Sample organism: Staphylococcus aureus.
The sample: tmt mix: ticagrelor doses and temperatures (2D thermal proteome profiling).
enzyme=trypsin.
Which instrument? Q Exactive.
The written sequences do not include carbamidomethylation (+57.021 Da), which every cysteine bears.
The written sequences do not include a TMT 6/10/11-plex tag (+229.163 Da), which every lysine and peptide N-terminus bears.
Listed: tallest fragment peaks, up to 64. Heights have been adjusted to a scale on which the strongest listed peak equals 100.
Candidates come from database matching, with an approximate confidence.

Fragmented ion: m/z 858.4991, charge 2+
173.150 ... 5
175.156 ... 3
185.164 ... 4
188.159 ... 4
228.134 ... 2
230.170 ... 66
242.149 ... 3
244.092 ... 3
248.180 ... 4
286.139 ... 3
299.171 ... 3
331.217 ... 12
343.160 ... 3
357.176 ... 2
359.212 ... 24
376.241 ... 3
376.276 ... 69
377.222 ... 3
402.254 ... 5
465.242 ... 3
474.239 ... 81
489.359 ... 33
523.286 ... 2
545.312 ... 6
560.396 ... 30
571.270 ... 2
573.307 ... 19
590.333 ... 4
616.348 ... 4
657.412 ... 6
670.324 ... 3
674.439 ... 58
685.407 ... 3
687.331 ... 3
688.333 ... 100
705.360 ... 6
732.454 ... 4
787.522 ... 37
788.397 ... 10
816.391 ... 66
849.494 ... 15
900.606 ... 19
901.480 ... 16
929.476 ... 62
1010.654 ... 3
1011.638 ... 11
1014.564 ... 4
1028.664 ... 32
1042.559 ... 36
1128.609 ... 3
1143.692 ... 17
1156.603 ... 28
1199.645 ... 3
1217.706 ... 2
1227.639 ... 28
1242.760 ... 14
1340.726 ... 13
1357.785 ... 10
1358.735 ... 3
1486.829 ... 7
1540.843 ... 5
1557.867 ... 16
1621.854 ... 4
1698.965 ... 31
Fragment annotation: 228.134 is internal-IN; 230.170 is intact tag; 242.149 is internal-QL; 244.092 is internal-DQ; 299.171 is internal-INA; 331.217 is a1; 343.160 is internal-VDQ; 357.176 is internal-DQL; 359.212 is b1; 376.276 is y1; 474.239 is b2; 489.359 is y2; 545.312 is a3; 560.396 is y3; 573.307 is b3; 657.412 is y4-NH3; 670.324 is b4-H2O; 674.439 is y4; 688.333 is b4; 787.522 is y5; 788.397 is a5; 816.391 is b5; 849.494 is p-H2O^2; 900.606 is y6; 901.480 is a6; 929.476 is b6; 1011.638 is y7-NH3; 1014.564 is a7; 1028.664 is y7; 1042.559 is b7; 1128.609 is a8; 1143.692 is y8; 1156.603 is b8; 1199.645 is a9; 1227.639 is b9; 1242.760 is y9; 1340.726 is b10; 1357.785 is y10
Peptide: EDVDQLINALK
Probability: 99%
Modifications: only the fixed ones; Calculated monoisotopic mass: 1714.9871 Da; Error: -2.0 ppm; Matched intensity: 88%; Bonds covered: 10 of 10; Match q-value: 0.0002; Neutral mass: 1714.984 Da; Residues the ladder does not order: none